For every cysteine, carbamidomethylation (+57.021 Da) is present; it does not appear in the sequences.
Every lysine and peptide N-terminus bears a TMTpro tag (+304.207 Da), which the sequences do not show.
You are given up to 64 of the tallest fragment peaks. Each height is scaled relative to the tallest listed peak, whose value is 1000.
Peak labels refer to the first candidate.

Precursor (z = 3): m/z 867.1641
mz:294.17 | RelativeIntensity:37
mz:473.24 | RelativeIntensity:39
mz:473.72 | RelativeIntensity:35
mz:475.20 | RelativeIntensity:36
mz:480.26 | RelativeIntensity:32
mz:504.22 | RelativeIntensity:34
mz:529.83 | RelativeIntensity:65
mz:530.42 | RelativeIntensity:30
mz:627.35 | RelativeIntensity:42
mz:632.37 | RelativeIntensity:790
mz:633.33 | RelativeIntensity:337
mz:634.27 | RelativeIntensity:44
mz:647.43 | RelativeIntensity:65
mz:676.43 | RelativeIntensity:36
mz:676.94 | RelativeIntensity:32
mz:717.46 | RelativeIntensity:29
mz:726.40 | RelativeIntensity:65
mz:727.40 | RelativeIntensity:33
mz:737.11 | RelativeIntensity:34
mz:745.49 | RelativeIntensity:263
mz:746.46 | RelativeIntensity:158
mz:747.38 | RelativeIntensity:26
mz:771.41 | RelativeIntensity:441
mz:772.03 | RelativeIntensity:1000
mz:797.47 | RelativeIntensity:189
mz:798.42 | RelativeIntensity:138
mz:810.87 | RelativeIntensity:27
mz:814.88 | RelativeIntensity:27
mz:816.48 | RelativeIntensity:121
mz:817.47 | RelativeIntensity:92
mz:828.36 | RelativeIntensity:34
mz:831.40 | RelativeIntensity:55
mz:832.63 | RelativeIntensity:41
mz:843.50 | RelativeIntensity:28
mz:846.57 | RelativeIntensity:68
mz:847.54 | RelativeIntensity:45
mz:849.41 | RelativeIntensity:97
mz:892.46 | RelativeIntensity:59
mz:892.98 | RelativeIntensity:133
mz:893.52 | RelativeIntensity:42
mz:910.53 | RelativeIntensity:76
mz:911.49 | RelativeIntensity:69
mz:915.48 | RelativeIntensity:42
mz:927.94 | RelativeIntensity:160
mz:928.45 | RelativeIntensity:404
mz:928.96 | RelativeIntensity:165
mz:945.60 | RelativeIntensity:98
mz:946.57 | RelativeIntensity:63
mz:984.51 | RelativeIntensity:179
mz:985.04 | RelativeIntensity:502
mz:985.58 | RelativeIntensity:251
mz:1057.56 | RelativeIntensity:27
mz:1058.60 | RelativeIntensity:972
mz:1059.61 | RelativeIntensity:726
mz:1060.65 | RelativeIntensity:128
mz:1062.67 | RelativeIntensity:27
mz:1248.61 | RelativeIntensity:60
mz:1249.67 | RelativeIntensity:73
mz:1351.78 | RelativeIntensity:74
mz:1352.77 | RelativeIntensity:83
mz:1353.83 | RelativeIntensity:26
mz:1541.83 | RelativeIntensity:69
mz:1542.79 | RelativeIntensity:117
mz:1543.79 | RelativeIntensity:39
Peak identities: 632.37 = y6+ | 745.49 = y7+ +L | 816.48 = y8+ +A | 915.48 = y9+ +V | 1062.67 = y10+ +F | 1248.61 = y12+ +GE | 1541.83 = y15+ +PPV | 771.41 = y15++ | 717.46 = b4+ | 846.57 = b5+ +E | 945.60 = b6+ +V | 1058.60 = b7+ +L | 1351.78 = b10+ +PPV | 892.98 = b14++ | 928.45 = b15++ +A | 985.04 = b16++ +L | 633.33 = y6+ 13C | 746.46 = y7+ 13C | 847.54 = b5+ 13C | 946.57 = b6+ 13C | 1059.61 = b7+ 13C
Putative IDs:
1. LLADEVLPPVGEFVALPGFGVR, 90%
Molecular formula: C117[13C]7H196N26[15N]2O32
Calculated mass: 2598.4746 Da
Share of listed intensity explained: 58%
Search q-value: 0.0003
Organism: Streptomyces formicae
Observed mass: 2598.470 Da
Order not shown by the fragments: L1-D4, P8-V10, G11-E12, P17-R22

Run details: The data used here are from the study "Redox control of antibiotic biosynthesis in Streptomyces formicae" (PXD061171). Source organism: Streptomyces formicae. Sample details: material: whole-cell biomass; medium: SFM agar; time: 5 days growth. The peptides result from digestion with trypsin. MS2 spectra: CID, acquired on Orbitrap Eclipse. Expect fragment mass errors of up to 0.5 m/z.